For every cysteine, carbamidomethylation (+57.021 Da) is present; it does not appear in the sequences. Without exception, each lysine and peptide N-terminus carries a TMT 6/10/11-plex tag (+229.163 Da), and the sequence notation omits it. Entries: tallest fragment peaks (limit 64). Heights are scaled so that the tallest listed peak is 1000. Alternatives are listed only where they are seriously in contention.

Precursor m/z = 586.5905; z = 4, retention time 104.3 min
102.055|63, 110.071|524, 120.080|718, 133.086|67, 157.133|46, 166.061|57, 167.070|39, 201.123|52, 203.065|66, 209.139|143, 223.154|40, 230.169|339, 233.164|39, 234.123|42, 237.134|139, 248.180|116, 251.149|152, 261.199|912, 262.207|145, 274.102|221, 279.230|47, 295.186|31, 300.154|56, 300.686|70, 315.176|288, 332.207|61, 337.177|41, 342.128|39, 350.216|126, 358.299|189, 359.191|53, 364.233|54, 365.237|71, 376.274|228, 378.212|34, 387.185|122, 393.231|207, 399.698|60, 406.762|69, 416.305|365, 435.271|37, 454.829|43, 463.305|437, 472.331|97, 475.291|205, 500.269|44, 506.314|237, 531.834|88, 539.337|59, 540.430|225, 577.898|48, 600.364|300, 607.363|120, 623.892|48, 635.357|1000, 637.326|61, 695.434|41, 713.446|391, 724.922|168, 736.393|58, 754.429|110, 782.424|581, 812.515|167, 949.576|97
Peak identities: 102.055 [immonium E], 110.071 [immonium H], 120.080 [immonium F], 201.123 [internal-IS], 203.065 [internal-SD], 209.139 [internal-HV-CO], 223.154 [internal-IH-CO], 230.169 [tag ion], 237.134 [internal-HV], 251.149 [internal-IH], 274.102 [internal-SDA], 300.154 [internal-DAI], 300.686 [y3++], 350.216 [internal-IHV], 364.233 [internal-IIH], 365.237 [a1], 376.274 [y1], 387.185 [internal-ISDA], 393.231 [b1], 406.762 [y5++], 435.271 [internal-AIIH], 463.305 [y2], 475.291 [y6++], 506.314 [b2], 531.834 [y7++], 600.364 [y3], 607.363 [a3], 623.892 [y9++], 635.357 [b3], 695.434 [y4-H2O], 713.446 [y4], 724.922 [y11++], 754.429 [a4], 782.424 [b4], 812.515 [y5], 949.576 [y6]
Peptide matches:
1) YLEFISDAIIHVLHSK [99%]
Theoretical neutral mass: 2342.3404 Da | Error: -3.2 ppm | Share of listed intensity explained: 69% | Cleavages seen: 13 of 15 | Organism: Equus caballus

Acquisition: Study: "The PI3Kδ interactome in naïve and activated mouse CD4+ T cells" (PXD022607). The sample analysed here came from Mus musculus. Experimental condition: material: CD4+ T cell blasts; extract: streptavidin affinity purification; mixed: p110δ-AviTag vs control pull-down, unstimulated vs TCR-stimulated. The proteins had been digested by trypsin. MS instrument: Q Exactive Plus | fragmentation: HCD.